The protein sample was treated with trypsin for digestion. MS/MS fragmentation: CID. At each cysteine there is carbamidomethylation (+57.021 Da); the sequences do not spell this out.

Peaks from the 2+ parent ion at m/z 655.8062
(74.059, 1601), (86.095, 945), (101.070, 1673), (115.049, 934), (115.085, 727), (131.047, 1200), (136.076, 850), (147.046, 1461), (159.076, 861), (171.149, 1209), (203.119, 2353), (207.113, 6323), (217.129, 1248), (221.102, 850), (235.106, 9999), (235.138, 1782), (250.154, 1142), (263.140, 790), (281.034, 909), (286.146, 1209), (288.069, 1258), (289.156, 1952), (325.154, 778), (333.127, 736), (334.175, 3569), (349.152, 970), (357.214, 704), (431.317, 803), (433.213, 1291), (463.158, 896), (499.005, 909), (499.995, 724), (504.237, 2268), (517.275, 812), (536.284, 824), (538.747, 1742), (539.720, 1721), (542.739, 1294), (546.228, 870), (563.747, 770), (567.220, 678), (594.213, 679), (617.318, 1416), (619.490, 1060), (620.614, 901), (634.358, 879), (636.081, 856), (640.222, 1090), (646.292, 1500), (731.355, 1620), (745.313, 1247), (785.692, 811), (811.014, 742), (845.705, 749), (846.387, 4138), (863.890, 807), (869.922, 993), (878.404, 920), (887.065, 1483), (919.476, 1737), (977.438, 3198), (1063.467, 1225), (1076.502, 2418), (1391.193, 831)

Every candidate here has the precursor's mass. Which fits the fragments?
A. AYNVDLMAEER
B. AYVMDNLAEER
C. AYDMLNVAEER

Select B (AYVMDNLAEER).

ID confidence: 99%
Peak identities: 235.106 b2 | 207.113 a2 | 846.387 y7 | 334.175 b3 | 977.438 y8 | 1076.502 y9 | 504.237 y4 | 538.747 y9^2 | 731.355 y6 | 617.318 y5 | 286.146 y2-H2O | 86.095 imm(L/I) | 878.404 b8 | 136.076 imm(Y)